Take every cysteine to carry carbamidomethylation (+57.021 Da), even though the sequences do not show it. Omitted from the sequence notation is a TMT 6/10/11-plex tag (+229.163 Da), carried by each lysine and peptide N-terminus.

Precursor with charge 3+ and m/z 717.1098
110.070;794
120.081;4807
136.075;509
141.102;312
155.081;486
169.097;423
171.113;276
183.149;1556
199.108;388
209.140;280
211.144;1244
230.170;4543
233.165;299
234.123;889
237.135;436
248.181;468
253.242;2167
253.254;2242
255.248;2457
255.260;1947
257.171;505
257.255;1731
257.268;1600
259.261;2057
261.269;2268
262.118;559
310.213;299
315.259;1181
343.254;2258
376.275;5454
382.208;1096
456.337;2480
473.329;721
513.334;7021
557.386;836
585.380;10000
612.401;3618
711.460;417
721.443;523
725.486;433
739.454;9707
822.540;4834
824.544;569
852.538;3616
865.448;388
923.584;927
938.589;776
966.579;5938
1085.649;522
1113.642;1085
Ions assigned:
376.28 y1
513.33 y2
257.17 y2^2
612.40 y3
725.49 y4
822.54 y5
923.58 y6
343.25 b1
456.34 b2
585.38 b3
739.45 b5
852.54 b6
966.58 b7
1113.64 b8
721.44 b5-H2O
315.26 a1
557.39 a3
711.46 a5
824.54 a6
938.59 a7
1085.65 a8
155.08 internal PG
171.11 internal GI
183.15 internal PI-CO
199.11 internal TP
209.14 internal VH-CO
211.14 internal PI
234.12 internal NF-CO
237.14 internal VH
262.12 internal NF
310.21 internal PIV
382.21 internal PGIN
110.07 Imm-H
120.08 Imm-F
230.17 whole tag
Best candidate: ILEPGINFLTPIVHK
Confidence: 99%
Molecular formula: C97[13C]8H171N21[15N]2O24
Matched intensity: 80%
Cleavages seen: 13 of 14
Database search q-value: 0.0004
Species: Mytilus galloprovincialis
Order not fixed by the main ion series: P4-G5

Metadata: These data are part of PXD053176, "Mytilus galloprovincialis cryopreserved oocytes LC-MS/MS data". Source organism: Mytilus galloprovincialis. The sample was digested using trypsin. Spectra were acquired on LTQ Orbitrap Elite.